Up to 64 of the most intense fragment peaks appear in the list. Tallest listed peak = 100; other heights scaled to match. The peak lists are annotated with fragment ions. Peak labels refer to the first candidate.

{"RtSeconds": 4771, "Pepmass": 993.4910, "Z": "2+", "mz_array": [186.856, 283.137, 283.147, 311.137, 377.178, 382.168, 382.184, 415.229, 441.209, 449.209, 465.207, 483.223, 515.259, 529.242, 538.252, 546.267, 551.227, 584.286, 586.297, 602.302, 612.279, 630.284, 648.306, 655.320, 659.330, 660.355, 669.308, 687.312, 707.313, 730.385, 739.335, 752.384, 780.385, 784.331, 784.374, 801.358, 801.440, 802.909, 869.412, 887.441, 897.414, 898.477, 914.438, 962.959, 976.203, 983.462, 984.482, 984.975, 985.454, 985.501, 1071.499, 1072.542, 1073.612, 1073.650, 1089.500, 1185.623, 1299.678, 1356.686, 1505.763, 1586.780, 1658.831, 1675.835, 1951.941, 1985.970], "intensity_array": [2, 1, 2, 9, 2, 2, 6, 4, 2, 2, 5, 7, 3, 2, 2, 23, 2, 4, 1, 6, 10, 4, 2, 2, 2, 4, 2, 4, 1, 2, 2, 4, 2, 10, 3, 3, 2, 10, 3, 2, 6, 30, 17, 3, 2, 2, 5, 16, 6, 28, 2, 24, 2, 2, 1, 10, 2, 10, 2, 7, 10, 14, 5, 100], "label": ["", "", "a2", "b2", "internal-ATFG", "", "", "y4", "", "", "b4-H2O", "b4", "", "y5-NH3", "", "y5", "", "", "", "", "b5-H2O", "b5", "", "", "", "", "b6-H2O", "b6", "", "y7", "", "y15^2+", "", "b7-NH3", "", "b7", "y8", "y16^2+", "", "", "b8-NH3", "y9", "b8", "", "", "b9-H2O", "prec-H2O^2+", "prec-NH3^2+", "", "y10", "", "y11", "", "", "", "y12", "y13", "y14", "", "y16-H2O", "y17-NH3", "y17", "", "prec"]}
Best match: YFATFGNLSSPAAIMGNPK
Match probability: 0.99
Calculated monoisotopic mass: 1984.9717 Da | Explained intensity: 83% | Bond coverage: 13 of 18 | Observed mass: 1984.967 Da

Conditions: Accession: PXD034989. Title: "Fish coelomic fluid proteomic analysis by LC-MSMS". Peptides were generated by digestion with trypsin. The measurements were made on timsTOF Pro.